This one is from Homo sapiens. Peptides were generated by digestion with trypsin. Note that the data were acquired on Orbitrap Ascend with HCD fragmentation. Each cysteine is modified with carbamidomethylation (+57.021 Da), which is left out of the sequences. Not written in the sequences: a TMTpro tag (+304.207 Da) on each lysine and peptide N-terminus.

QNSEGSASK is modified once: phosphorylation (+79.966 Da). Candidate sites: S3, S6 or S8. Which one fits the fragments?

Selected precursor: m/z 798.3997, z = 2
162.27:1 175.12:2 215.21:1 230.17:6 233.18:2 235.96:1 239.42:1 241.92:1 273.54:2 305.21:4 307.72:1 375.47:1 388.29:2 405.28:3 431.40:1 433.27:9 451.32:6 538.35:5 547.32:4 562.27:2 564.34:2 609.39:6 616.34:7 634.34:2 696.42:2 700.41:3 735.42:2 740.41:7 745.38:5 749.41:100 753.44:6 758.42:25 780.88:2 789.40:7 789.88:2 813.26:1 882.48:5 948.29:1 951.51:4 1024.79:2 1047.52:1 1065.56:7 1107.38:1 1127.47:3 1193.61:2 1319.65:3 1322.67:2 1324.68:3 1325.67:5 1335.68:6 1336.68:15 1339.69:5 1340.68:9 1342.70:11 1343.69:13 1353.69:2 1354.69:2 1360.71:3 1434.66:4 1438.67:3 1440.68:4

A modification at S3 accounts for y4 at 696.42, y5 at 753.44 and y6 at 882.48, whereas one at S6 does not. Looking at y2 at 538.35, y3 at 609.39 and y5 at 753.44, the match is with S3, not with S8. S3 bears the modification, and the peptide is QNS[+79.9663]EGSASK.

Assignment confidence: confident
Annotation:
intact tag: 305.21
a1: 405.28
b1: 433.27
y1: 451.32
y2: 538.35
b2: 547.32
y3: 609.39
b3-H3PO4: 616.34
y4: 696.42
b4-H3PO4: 745.38
p-H3PO4++: 749.41
y5: 753.44
p-H2O++: 789.40
p-NH3++: 789.88
y6: 882.48
y7-H3PO4: 951.51
y8-H3PO4: 1065.56
b8-H2O: 1127.47